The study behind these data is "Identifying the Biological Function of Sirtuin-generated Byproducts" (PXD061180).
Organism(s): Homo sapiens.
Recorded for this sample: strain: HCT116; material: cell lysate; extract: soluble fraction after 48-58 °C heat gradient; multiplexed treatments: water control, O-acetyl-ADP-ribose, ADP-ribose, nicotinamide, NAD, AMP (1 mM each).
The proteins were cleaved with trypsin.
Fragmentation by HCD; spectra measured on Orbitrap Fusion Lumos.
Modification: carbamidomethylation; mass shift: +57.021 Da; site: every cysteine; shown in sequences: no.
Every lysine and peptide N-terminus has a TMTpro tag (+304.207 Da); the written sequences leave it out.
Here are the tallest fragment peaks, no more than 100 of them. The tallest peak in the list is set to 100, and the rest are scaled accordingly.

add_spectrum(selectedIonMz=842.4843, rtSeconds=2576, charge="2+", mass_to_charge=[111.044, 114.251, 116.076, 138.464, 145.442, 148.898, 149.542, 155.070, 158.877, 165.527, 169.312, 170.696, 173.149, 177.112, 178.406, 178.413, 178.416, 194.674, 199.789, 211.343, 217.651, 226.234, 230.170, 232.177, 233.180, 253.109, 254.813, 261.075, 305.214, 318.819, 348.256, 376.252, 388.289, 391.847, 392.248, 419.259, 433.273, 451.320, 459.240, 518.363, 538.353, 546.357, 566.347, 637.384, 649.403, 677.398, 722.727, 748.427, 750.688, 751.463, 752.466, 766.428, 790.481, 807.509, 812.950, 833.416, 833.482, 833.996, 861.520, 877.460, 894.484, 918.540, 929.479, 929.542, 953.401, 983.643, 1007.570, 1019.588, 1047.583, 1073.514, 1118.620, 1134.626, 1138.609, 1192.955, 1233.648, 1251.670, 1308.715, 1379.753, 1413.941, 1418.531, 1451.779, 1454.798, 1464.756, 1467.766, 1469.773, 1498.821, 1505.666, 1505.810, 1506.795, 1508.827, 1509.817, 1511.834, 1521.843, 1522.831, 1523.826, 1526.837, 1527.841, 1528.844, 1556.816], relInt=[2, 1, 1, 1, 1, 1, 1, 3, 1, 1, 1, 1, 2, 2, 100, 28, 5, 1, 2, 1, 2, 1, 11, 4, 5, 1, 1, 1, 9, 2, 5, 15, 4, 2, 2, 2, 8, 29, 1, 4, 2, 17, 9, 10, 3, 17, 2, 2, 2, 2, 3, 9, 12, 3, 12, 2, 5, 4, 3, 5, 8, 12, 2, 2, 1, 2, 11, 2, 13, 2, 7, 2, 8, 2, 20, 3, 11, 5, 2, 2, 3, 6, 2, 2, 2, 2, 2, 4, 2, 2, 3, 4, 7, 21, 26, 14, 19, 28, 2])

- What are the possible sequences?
  AGLMLQEADK
Confidence: confident, 99%

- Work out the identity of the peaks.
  [(305.214, "cleaved tag"), (348.256, "a1"), (376.252, "b1"), (433.273, "b2"), (451.320, "y1"), (518.363, "a3"), (546.357, "b3"), (566.347, "y2"), (637.384, "y3"), (649.403, "a4"), (677.398, "b4"), (766.428, "y4"), (790.481, "b5"), (833.482, "precursor-H2O++"), (877.460, "y5-NH3"), (894.484, "y5"), (918.540, "b6"), (1007.570, "y6"), (1019.588, "a7"), (1047.583, "b7"), (1118.620, "b8"), (1138.609, "y7"), (1233.648, "b9"), (1308.715, "y9")]